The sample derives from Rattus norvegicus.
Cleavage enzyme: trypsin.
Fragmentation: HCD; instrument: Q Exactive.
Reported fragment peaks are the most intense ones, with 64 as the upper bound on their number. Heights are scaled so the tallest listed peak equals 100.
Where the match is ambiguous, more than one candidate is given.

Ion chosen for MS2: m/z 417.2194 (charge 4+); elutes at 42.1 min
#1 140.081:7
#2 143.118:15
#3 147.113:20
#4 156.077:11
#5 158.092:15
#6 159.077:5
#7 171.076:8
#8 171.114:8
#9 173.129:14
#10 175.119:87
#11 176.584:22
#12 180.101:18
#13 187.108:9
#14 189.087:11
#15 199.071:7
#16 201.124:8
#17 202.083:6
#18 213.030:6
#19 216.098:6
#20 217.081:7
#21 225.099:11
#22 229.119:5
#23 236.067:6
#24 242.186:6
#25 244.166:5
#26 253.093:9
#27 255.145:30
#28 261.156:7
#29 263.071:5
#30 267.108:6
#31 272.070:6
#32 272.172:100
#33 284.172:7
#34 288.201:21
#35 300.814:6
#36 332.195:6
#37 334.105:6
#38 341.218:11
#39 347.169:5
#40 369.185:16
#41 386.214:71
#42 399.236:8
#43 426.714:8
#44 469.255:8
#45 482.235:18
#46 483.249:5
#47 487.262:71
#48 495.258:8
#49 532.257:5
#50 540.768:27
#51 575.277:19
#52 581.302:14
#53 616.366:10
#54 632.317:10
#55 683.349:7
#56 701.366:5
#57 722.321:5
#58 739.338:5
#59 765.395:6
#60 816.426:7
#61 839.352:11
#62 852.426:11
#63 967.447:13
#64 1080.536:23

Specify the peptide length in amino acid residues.
Residue count: 14.

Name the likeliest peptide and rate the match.
IKEHQESLDVTNPR (0.99)

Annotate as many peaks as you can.
| m/z | ion |
|---|---|
| 272.172 | y2 |
| 175.119 | y1 |
| 386.214 | y3 |
| 487.262 | y4 |
| 255.145 | y2-17 |
| 540.768 | b9^2 |
| 1080.536 | b9 |
| 369.185 | y3-17 |
| 158.092 | y1-17 |
| 173.129 | int. SL-28 |
| 581.302 | b10-18^2 |
| 852.426 | b7 |
| 189.087 | int. ES-28 |
| 632.317 | b11-17^2 |
| 426.714 | b7^2 |
| 469.255 | y4-18 |
| 201.124 | int. SL |
| 199.071 | int. ES-18 |
| 217.081 | int. ES |
| 683.349 | y6-18 |
| 216.098 | int. TN |
| 267.108 | int. EH |
| 765.395 | b6 |
| 242.186 | b2 |
| 483.249 | b8^2 |
| 229.119 | int. LD |
| 701.366 | y6 |
| 532.257 | b9-17^2 |